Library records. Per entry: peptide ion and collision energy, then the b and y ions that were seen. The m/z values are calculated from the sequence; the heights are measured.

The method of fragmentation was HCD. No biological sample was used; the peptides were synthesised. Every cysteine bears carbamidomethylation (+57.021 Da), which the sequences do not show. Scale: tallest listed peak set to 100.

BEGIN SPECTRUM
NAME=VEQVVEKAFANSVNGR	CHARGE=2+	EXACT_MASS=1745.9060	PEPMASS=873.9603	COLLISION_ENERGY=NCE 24
Ion m/z    rel_int    annotation
================================
175.119    5          y1
229.118    13         b2
232.140    13         y2
346.183    15         y3
357.177    89         b3
445.252    6          y4
456.245    71         b4
532.284    20         y5
532.286    20         y10(2+)
555.314    43         b5
646.327    43         y6
646.341    43         y12(2+)
684.356    33         b6
695.875    22         y13(2+)
717.364    36         y7
759.905    59         y14(2+)
812.451    9          b7
824.426    18         y15(2+)
864.432    78         y8
883.488    41         b8
935.469    100        y9
1030.557   17         b9
1063.564   57         y10
1101.594   6          b10
1192.607   59         y11
1291.675   54         y12
1390.744   11         y13
1401.737   7          b13
END SPECTRUM

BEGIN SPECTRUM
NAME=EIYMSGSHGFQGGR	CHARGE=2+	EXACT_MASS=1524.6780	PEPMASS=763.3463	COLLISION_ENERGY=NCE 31
Ion m/z    rel_int    annotation
================================
175.119    4          y1
243.134    49         b2
289.162    15         y3
379.688    6          y7(2+)
406.197    27         b3
417.220    4          y4
451.715    6          y9(2+)
495.231    31         y10(2+)
560.751    34         y11(2+)
564.289    5          y5
621.310    45         y6
642.283    85         y12(2+)
698.825    14         y13(2+)
758.369    35         y7
845.401    17         y8
902.423    48         y9
989.455    100        y10
1120.495   60         y11
1283.559   36         y12
END SPECTRUM

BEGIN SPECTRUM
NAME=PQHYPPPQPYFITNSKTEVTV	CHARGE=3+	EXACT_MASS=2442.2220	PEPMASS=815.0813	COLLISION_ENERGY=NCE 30
Ion m/z    rel_int    annotation
================================
110.071    51         H immonium
118.086    14         y1
219.134    81         y2
226.119    39         b2
312.150    40         b5(2+)
360.677    69         b6(2+)
363.178    34         b3
409.203    28         b7(2+)
473.233    83         b8(2+)
521.759    29         b9(2+)
526.241    82         b4
603.291    35         b10(2+)
623.294    48         b5
676.388    8          y6
676.825    13         b11(2+)
720.346    32         b6
733.367    7          b12(2+)
763.420    12         y7
783.891    6          b13(2+)
817.399    7          b7
862.449    9          y15(2+)
877.463    15         y8
945.458    100        b8
978.510    33         y9
1042.510   6          b9
1063.521   14         b18(2+)
1091.594   13         y10
1163.579   6          b20(2+)
1238.663   17         y11
1352.642   11         b11
1401.726   6          y12
1498.779   17         y13
END SPECTRUM

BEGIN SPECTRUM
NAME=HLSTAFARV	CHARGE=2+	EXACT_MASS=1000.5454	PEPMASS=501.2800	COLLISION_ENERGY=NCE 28
Ion m/z    rel_int    annotation
================================
118.086    1          y1
251.150    53         b2
274.187    1          y2
338.182    3          b3
345.224    1          y3
439.230    1          b4
442.741    4          b8(2+)
510.267    1          b5
563.330    4          y5
657.336    1          b6
664.378    10         y6
728.373    1          b7
751.410    100        y7
864.494    34         y8
END SPECTRUM